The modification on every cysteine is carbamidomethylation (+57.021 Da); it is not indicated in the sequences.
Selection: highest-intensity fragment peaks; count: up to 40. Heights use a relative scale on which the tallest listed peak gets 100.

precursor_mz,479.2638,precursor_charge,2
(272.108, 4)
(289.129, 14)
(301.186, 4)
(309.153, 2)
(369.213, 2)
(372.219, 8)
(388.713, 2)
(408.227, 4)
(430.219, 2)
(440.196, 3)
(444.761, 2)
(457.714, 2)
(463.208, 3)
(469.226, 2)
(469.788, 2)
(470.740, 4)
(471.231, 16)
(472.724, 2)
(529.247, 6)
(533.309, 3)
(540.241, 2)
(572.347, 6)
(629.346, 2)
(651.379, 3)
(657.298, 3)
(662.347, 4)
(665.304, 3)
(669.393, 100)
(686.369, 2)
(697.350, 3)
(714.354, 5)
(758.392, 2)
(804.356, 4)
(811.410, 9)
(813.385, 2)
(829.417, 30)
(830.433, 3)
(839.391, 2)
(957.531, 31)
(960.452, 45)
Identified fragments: 272.108 -> b2-NH3; 289.129 -> b2; 301.186 -> y3; 369.213 -> internal-PTVA; 372.219 -> y4; 469.226 -> b4-H2O; 470.740 -> parent-NH3++; 572.347 -> y6; 651.379 -> y7-H2O; 669.393 -> y7; 714.354 -> b7; 811.410 -> b8; 829.417 -> y8
Rank 1: KCPTVAGPK
Probability correct: 0.99
Mods: only the fixed ones; Elemental formula: C41H72N12O12S; Precursor error: +1.8 ppm; Cleavages seen: 7 of 8; Specificity: one end was not made by the enzyme; Order not shown by the fragments: T4-V5

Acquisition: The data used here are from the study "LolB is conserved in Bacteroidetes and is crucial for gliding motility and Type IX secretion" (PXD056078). Species of origin: Flavobacterium johnsoniae. Proteins were digested with trypsin. The mass spectrometer was timsTOF Pro.